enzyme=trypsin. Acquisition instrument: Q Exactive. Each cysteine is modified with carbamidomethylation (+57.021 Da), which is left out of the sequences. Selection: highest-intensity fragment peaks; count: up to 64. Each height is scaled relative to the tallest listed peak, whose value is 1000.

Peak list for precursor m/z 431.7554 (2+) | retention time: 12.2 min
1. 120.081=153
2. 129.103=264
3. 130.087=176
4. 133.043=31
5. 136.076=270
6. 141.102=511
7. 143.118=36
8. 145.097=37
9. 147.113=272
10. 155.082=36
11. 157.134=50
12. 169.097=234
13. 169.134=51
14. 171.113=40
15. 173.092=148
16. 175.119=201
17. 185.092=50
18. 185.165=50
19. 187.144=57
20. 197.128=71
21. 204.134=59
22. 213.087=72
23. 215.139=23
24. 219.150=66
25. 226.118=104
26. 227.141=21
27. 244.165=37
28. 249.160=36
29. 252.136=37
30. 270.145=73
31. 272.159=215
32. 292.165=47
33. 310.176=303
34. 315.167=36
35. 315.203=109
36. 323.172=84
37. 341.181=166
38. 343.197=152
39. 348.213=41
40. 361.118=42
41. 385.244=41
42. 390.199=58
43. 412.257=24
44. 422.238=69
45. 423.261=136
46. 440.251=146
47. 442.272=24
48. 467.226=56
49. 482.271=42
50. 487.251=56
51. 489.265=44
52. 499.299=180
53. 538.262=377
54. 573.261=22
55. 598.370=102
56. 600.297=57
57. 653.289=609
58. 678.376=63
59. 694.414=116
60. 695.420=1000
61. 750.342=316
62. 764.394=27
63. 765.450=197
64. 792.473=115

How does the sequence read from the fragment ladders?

The precursor ion at m/z 431.7554 carries charge 2+, so its neutral mass is 861.496 Da.

y ladder from the C-terminus, baseline water + proton = 19.018:
y1 147.113: +128.095 = K
y2 310.176: +163.063 = Y
y3 423.261: +113.085 = L/I
y 694.414: +271.153 = a stretch that the mass alone does not identify
y 765.450: +71.036 = A
Final y -> MH+: 97.05 = P

Stepping through the b ions from the N-terminus, beginning from a proton (1.007):
b2 169.097: +168.090 = possibly A + P (order not shown)
b3 270.145: +101.048 = T
b4 341.181: +71.036 = A
b5 440.251: +99.070 = V
Last b -> MH+ - H2O (whole peptide): 404.24 = a stretch that the mass alone does not identify

The sequence assigned to this spectrum is PATAVIYK, and its computed mass is 861.496 Da. The steps do not tell L from I, so the letters chosen there are not shown by the ladders.

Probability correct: 0.99
Interpreted peaks: 147.113 (y1); 310.176 (y2); 423.261 (y3); 694.414 (y6); 765.450 (y7); 169.097 (b2); 270.145 (b3); 341.181 (b4); 440.251 (b5); 129.103 (y1-H2O); 130.087 (y1-NH3); 292.165 (y2-H2O); 252.136 (b3-H2O); 323.172 (b4-H2O); 422.238 (b5-H2O); 141.102 (a2); 412.257 (a5); 272.159 (int(TAV)); 343.197 (int(ATAV)); 385.244 (int(TAVI)); 136.076 (Y immonium)